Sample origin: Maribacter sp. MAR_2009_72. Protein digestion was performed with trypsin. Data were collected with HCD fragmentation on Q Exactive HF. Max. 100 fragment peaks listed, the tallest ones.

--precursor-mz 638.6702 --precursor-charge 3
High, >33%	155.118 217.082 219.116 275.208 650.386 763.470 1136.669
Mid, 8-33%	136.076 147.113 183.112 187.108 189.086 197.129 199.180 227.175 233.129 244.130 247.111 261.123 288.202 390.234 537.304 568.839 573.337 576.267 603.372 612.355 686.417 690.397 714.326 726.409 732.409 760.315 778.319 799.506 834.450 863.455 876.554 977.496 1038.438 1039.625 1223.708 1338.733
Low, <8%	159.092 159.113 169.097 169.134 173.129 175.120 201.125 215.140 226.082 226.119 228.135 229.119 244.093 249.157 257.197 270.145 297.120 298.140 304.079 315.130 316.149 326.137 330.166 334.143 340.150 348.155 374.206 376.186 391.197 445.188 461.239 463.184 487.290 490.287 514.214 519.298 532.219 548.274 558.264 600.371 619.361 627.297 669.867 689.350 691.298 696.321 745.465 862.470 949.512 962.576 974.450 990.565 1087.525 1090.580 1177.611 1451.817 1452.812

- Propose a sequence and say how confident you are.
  {"M(ox)VSELDSPYILLFDKK": "very high"}

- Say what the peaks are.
  147.113  y1
275.208  y2
390.234  y3
537.304  y4
650.386  y5
763.470  y6
876.554  y7
1039.625  y8
1136.669  y9
568.839  y9(2+)
1223.708  y10
612.355  y10(2+)
1338.733  y11
669.867  y11(2+)
1451.817  y12
726.409  y12(2+)
834.450  y14(2+)
247.111  b2
334.143  b3
463.184  b4
576.267  b5
691.298  b6
778.319  b7
1038.438  b9
257.197  y2-18
187.108  y3-17(2+)
519.298  y4-18
745.465  y6-18
183.112  b2-64
270.145  b3-64
558.264  b5-18
627.297  b6-64
714.326  b7-64
760.315  b7-18
974.450  b9-64
1087.525  b10-64
219.116  a2
548.274  a5
189.086  internal SE-28
199.180  internal IL-28
201.125  internal LD-28
217.082  internal SE
227.175  internal IL
229.119  internal LD
233.129  internal PY-28
244.130  internal DK
261.123  internal PY
298.140  internal VSE-18
316.149  internal VSE
330.166  internal SEL
348.155  internal SPY
374.206  internal PYI
376.186  internal LFD
391.197  internal FDK
461.239  internal SPYI
487.290  internal PYIL
600.371  internal PYILL
136.076  immonium Y
1452.812  y12 isotope

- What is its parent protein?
  Chaperonin GroEL (groEL, A0ABY0TZC6, Maribacter dokdonensis), residues 211 to 226.

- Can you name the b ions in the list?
  b2, b3, b4, b5, b6, b7 and b9.